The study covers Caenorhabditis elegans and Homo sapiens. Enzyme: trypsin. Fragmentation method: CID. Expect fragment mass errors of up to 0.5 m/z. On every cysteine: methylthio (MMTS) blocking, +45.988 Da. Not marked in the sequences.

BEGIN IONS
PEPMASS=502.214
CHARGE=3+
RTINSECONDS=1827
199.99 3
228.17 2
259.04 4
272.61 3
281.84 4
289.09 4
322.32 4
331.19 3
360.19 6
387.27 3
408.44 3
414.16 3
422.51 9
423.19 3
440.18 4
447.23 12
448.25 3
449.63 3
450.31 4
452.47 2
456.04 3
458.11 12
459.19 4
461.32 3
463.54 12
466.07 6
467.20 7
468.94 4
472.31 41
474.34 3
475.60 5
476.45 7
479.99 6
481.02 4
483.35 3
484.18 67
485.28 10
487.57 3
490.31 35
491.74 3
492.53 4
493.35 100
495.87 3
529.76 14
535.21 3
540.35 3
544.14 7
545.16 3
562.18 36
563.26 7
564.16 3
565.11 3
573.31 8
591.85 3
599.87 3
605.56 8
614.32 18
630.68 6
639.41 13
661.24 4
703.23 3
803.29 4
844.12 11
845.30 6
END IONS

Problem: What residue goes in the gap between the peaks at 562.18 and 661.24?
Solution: That is a gap of 99.06, so it matches valine (V) (residue mass 99.07).

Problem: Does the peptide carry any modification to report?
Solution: No reportable modification.

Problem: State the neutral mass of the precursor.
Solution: Subtract 1.00728 from the m/z and multiply the result by 3: 1503.620 Da.

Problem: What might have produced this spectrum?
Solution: NICHGSDAVDSANR
Reliability: 99%
Other candidates: none close

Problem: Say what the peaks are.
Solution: 228.17 (b2), 289.09 (y2), 360.19 (y3), 422.51 (b8++), 447.23 (y4), 448.25 (y4 isotope), 463.54 (b9-H2O++ or b9-NH3++), 472.31 (b9++), 529.76 (b10++), 562.18 (y5), 563.26 (y5 isotope), 573.31 (b11++), 639.41 (y12++), 661.24 (y6), 844.12 (b8), 845.30 (b8 isotope)

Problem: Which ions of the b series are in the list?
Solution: b2, b8, b9, b10 and b11.

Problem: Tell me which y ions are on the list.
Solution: y2, y3, y4, y5, y6 and y12.